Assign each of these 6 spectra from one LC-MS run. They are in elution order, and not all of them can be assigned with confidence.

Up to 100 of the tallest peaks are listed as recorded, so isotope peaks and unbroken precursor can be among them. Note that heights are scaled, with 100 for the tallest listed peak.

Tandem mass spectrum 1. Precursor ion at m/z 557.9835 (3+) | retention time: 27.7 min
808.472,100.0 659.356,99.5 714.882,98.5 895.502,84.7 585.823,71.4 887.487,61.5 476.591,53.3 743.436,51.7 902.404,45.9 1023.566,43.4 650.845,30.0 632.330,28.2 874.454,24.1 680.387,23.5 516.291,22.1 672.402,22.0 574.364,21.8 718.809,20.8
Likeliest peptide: LLQFFQSPHASLRK
Posterior probability: 90%
Peak labels:
y5 574.364
y10^2 585.823
b5-NH3 632.330
y11-NH3^2 650.845
y11^2 659.356
y12-NH3^2 714.882
y7 808.472
y8 895.502
y9 1023.566

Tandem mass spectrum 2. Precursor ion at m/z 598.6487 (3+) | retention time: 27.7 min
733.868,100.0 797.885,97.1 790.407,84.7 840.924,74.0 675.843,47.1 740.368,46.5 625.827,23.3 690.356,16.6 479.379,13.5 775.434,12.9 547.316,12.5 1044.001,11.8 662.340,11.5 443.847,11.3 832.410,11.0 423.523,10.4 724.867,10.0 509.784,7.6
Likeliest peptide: LTLSEMTDKLDSANKK
Posterior probability: 99%
Peak labels:
y9^2 509.784
y5 547.316
y11^2 625.827
y6 662.340
y12^2 690.356
y13-H2O^2 724.867
y13^2 733.868
y7 775.434
y14^2 790.407
y15-NH3^2 832.410
y15^2 840.924

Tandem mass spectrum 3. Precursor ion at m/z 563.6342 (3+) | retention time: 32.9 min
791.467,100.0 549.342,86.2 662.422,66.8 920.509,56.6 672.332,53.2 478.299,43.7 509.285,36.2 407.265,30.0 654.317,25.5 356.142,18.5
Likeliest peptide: ANKVGDSPEEIAAFLK
Posterior probability: 90%
Peak labels:
y3 407.265
y4 478.299
y9^2 509.285
y5 549.342
b7-H2O 654.317
y6 662.422
b7 672.332
y7 791.467
y8 920.509

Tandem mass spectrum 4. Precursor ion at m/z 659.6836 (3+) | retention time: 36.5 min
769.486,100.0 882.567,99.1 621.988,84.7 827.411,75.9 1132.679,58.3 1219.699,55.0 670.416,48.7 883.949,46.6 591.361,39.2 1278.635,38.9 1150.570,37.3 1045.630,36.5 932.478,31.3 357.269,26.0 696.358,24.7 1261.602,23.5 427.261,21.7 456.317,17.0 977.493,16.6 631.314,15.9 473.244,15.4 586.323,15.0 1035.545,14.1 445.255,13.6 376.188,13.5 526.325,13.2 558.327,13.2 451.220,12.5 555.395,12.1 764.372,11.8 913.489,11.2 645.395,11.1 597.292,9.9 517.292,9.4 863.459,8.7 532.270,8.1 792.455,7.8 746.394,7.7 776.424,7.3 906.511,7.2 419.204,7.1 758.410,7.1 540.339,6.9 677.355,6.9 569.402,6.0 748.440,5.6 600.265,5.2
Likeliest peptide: IPLDFLQDENFKEAVAK
Posterior probability: 99%
Peak labels:
int LDF 376.188
y5 517.292
a5 558.327
b5 586.323
y16^3 621.988
y11-NH3^2 631.314
y6 645.395
y12^2 696.358
y7 792.455
y14^2 827.411
y15^2 883.949
y8 906.511
y16^2 932.478
y9 1035.545
y10 1150.570
y11-NH3 1261.602
y11 1278.635

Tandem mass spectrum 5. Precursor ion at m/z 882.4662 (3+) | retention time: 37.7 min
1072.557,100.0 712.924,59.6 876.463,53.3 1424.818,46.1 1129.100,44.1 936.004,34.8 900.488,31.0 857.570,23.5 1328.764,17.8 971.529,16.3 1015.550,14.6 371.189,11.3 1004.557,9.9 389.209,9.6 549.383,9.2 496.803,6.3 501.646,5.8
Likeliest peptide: TSSLIDSAASSGGSPPILKPLFESQR
Posterior probability: 90%
Peak labels:
b4-H2O 371.189
b4 389.209
int PPILK 549.383
y12^2 712.924
y7 876.463
y17^2 900.488
y18^2 936.004
y19^2 971.529
y8 1004.557
y21^2 1072.557
y22^2 1129.100
y12 1424.818

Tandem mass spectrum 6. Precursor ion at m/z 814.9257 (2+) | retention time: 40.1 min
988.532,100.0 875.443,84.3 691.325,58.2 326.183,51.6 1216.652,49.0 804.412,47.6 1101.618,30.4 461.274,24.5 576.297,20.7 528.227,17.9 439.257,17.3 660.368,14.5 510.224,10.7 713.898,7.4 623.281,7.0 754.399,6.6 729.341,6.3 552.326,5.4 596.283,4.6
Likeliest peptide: M(+15.99)DKHIIDGRTVEAK
Posterior probability: 60%
Peak labels:
b4 528.227
b5-H2O 623.281
b6 754.399
y8 875.443
y9 988.532
y10 1101.618

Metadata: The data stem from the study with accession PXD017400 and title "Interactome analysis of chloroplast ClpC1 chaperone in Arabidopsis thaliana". The sample was obtained from Arabidopsis thaliana. Sample conditions: material: rosette leaf, StrepTactin affinity eluate. Cleavage enzyme: trypsin. The instrument used was Q Exactive.